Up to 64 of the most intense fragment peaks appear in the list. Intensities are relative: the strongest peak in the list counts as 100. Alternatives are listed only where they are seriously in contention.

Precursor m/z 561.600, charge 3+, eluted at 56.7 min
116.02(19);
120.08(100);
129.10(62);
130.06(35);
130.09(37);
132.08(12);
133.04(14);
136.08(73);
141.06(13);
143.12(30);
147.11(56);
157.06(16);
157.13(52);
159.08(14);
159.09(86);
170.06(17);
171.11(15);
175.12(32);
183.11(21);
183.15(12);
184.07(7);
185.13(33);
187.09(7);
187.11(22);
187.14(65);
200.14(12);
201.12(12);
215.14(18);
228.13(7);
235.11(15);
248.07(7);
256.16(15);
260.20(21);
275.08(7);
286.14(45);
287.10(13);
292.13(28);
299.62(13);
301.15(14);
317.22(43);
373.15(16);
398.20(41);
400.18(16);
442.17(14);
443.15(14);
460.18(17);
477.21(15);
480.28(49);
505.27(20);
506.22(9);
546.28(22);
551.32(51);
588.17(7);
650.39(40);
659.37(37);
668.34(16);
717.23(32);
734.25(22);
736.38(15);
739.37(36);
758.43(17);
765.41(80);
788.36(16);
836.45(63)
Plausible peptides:
1) WGESC(cam)NLADVAYGIK (0.99)
Precursor neutral mass: 1681.778 Da
Stretches of unproven order: W1-E3, C5-N6
Interpreted peaks:
| m/z | ion |
|---|---|
| 159.09 | W immonium |
| 765.41 | y7 |
| 136.08 | Y immonium |
| 836.45 | y8 |
| 129.10 | y1-H2O |
| 147.11 | y1 |
| 551.32 | y5 |
| 480.28 | y4 |
| 286.14 | ADV internal |
| 317.22 | y3 |
| 650.39 | y6 |
| 130.09 | y1-NH3 |
| 717.23 | b6-NH3 |
| 292.13 | AYG internal |
| 734.25 | b6 |
| 260.20 | y2 |
| 460.18 | b4 |
| 373.15 | b3 |
| 133.04 | C(cam) immonium |
| 442.17 | b4-H2O |

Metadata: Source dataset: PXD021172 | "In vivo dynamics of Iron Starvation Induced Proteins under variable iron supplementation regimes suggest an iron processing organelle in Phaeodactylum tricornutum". The sample material stems from Phaeodactylum tricornutum. Conditions of this sample: material: cells. Enzyme: trypsin. The instrument was Q Exactive Plus.